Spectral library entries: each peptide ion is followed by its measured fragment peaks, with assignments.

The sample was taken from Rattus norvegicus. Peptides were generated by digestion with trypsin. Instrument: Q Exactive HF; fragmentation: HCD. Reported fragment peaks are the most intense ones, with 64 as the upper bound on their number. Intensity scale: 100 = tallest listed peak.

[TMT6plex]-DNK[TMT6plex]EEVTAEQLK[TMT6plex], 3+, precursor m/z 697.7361
110.072 19
136.076 11
144.066 12
175.119 32
186.076 11
204.087 14
218.153 17
218.176 17
230.171 88 intact tag
248.181 100
258.145 19
304.299 11
322.187 16
345.199 16 b1
376.276 79 y1
473.276 18 b4^2
473.330 16
489.359 35 y2
514.326 14
537.797 46 b5^2
539.339 15
573.332 13
578.324 38 b6-H2O^2
586.293 14
587.330 49 b6^2
617.424 26 y3
633.402 55
637.855 38 b7^2
643.364 21
658.378 27
659.370 13
665.911 35
670.386 15
673.377 39 b8^2
675.381 13
683.059 11
688.360 33
688.885 24
689.392 34
691.736 30 precursor-H2O^3
692.061 41 precursor-NH3^3
737.895 41 b9^2
746.468 27 y4
801.921 33 b10^2
803.391 14
807.096 12
807.437 74
814.411 11
817.505 23 y5
838.517 21
858.967 12
873.997 19 y11^2
918.552 27 y6
919.536 13
921.448 14
959.027 13
967.047 20
967.541 84
1023.595 13
1072.499 12
1146.643 33 y8
1147.621 17
1237.680 19
1238.652 17
Confidence: almost certain, 99%